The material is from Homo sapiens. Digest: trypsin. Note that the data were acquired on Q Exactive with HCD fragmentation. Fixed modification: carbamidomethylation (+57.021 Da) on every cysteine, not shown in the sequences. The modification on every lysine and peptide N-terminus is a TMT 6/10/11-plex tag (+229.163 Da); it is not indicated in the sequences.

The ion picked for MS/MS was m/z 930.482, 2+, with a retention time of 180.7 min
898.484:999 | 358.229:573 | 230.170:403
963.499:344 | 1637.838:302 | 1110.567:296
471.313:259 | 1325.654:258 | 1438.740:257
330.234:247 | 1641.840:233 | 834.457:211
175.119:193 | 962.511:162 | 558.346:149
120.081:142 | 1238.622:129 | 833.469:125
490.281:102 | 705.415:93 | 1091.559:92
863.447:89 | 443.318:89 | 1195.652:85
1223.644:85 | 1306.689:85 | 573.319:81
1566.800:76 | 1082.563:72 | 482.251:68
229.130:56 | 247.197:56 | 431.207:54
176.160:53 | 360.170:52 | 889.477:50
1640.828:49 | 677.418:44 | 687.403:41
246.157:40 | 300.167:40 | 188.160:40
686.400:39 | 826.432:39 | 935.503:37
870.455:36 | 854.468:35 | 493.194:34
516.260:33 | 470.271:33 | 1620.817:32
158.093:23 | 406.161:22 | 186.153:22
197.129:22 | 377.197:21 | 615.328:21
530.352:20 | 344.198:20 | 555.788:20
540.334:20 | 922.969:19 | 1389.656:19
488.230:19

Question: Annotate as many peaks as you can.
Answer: 175.12 is y1 +R; 246.16 is y2 +A; 377.20 is y3 +M; 490.28 is y4 +L; 1389.66 is y11; 358.23 is b1 +Q; 471.31 is b2 +L; 558.35 is b3 +S; 705.42 is b4 +F; 834.46 is b5 +E; 963.50 is b6 +E; 1110.57 is b7 +F; 1223.64 is b8 +I; 158.09 is y1-NH3; 229.13 is y2-NH3; 360.17 is y3-NH3; 573.32 is y5-CH4SO; 686.40 is y6-CH4SO; 833.47 is y7-CH4SO; 962.51 is y8-CH4SO; 1091.56 is y9-CH4SO; 1238.62 is y10-CH4SO; 1325.65 is y11-CH4SO; 1438.74 is y12-CH4SO; 540.33 is b3-H2O; 687.40 is b4-H2O; 1306.69 is b9-CH4SO; 330.23 is a1; 443.32 is a2; 530.35 is a3; 677.42 is a4; 935.50 is a6; 1195.65 is a8; 898.48 is precursor-CH4SO++; 406.16 is FEE internal; 493.19 is SFEE internal; 120.08 is immonium F; 230.17 is cleaved tag

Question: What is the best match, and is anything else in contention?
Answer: QLSFEEFIM[Oxidation]LMAR
Conf.: high

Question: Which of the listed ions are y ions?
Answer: y1, y2, y3, y4 and y11.